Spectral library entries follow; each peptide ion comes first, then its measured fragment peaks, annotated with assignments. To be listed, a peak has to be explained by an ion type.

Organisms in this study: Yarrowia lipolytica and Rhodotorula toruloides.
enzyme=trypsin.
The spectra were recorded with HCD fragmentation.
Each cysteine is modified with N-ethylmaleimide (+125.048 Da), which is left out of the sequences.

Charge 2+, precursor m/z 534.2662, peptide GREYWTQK
<peaks>
[129.1010, 55.4%] (y1-H2O)
[130.0849, 22.3%] (y1-NH3)
[147.1113, 60.6%] (y1)
[159.0906, 9.9%] (immonium W)
[197.1018, 12.0%] (b2-NH3)
[212.1015, 4.9%] (TQ-H2O internal)
[214.1290, 8.3%] (b2)
[230.1124, 10.1%] (TQ internal)
[257.1591, 19.7%] (y2-H2O)
[258.1432, 39.1%] (y2-NH3)
[275.1696, 18.0%] (y2)
[343.1721, 9.3%] (b3)
[346.6605, 9.5%] (b5^2+)
[359.1907, 5.4%] (y3-NH3)
[376.2182, 24.6%] (y3)
[388.1760, 11.0%] (b6-H2O^2+)
[397.1858, 13.6%] (b6^2+)
[452.2106, 5.4%] (b7-H2O^2+)
[497.2376, 4.8%] (y7-NH3^2+)
[506.2349, 23.3%] (b4)
[525.2607, 67.1%] (p-H2O^2+)
[525.7534, 73.8%] (p-NH3^2+)
[562.2966, 6.2%] (y4)
[692.3138, 74.3%] (b5)
[765.3655, 24.1%] (a6)
[775.3506, 44.0%] (b6-H2O)
[793.3620, 100.0%] (b6)
[854.4004, 14.2%] (y6)
[893.4281, 19.0%] (a7)
[921.4195, 92.0%] (b7)
</peaks>
Match confidence: near certain

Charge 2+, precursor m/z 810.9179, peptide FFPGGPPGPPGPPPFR
<peaks>
[120.0797, 3.9%] (immonium F)
[155.0810, 1.5%] (PG internal)
[175.1175, 1.6%] (y1)
[212.1014, 3.6%] (PGG internal)
[267.1478, 5.7%] (a2)
[295.1431, 1.7%] (b2)
[309.1550, 2.4%] (PGGP internal)
[406.2072, 1.3%] (PGGPP internal)
[419.2375, 1.5%] (y3)
[432.7396, 1.3%] (y8^2+)
[463.2280, 3.0%] (PGGPPG internal)
[478.2440, 1.3%] (a5)
[506.2377, 1.5%] (b5)
[516.2904, 1.6%] (y4)
[558.3023, 27.0%] (y11^2+)
[586.8129, 8.4%] (y12^2+)
[613.3453, 2.4%] (y5)
[663.8498, 100.0%] (y14^2+)
[737.3829, 5.0%] (y15^2+)
[767.4196, 3.4%] (y7)
[864.4680, 7.5%] (y8)
[921.4896, 3.8%] (y9)
[1018.5429, 9.8%] (y10)
[1115.6002, 6.1%] (y11)
[1172.6157, 2.9%] (y12)
[1229.6375, 4.7%] (y13)
[1326.6921, 12.4%] (y14)
</peaks>
Match confidence: near certain